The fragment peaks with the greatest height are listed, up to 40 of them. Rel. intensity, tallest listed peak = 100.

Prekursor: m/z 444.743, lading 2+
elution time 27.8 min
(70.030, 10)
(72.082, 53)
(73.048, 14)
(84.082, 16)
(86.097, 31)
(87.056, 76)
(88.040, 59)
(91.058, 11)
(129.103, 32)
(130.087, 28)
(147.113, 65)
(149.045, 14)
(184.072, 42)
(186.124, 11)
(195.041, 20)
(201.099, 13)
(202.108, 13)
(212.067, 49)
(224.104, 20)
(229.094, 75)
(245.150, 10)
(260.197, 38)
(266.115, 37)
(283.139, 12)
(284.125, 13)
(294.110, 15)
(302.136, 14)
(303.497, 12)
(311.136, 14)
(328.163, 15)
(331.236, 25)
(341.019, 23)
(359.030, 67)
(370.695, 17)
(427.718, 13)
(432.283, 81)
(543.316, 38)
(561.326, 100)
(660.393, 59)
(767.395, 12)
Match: NNVETALK, probability 0.99
Modifications: none
Molecular formula: C37H65N11O14
Matched intensity: 66%
Cleavages seen: 6 of 7
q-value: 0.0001
From protein: LD24646p (pch2, Q8SX76)
Organism: Drosophila melanogaster
Ions assigned:
561.326,y5
432.283,y4
87.056,a1
229.094,b2
147.113,y1
660.393,y6
72.082,imm. V
212.067,b2-NH3
543.316,y5-H2O
260.197,y2
129.103,y1-H2O
86.097,imm. L/I
130.087,y1-NH3
331.236,y3
84.082,imm. K-NH3
328.163,b3
302.136,internal-ETA
311.136,b3-NH3
201.099,a2
284.125,internal-ETA-H2O

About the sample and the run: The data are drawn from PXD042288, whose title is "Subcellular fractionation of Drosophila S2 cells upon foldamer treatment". Sample from Drosophila melanogaster. Conditions of this sample: material: cultured cells; medium: Schneider's Drosophila medium; time: 48 h. The proteins had been digested by trypsin. Measured on Q Exactive HF (HCD).